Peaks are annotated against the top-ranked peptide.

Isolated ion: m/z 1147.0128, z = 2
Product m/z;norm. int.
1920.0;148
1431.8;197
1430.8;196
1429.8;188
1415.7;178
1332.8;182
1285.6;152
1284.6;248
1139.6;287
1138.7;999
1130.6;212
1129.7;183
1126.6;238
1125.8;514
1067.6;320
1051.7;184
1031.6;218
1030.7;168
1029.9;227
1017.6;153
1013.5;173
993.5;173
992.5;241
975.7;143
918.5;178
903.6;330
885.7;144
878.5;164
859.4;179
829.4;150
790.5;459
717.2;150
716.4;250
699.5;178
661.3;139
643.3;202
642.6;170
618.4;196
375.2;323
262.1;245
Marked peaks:
  375.2 y3
  716.4 b6
  1284.6 b10
  262.1 y2
  992.5 b8
  618.4 y6
  1415.7 b11
  699.5 b6-17 or b11-18^2+
  993.5 b8 M+1
  878.5 y8
  1285.6 b10 M+1
  717.2 b6 M+1
  829.4 b7
Interpretation: [Carbamyl]-TREGNDLYYEMMESGVIDK (more likely than not)
Precursor neutral mass: 2292.011 Da

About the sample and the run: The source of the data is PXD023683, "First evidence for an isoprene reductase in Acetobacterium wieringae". Sample conditions: organism: enrichment culture (Acetobacterium wieringae and Comamonas sp.); material: cells; medium: H2/bicarbonate minimal medium; treatment: no isoprene; time: 10 days. Digest: trypsin. Acquisition: HCD on Orbitrap Fusion Lumos. Fragment m/z values are accurate only to about 0.5.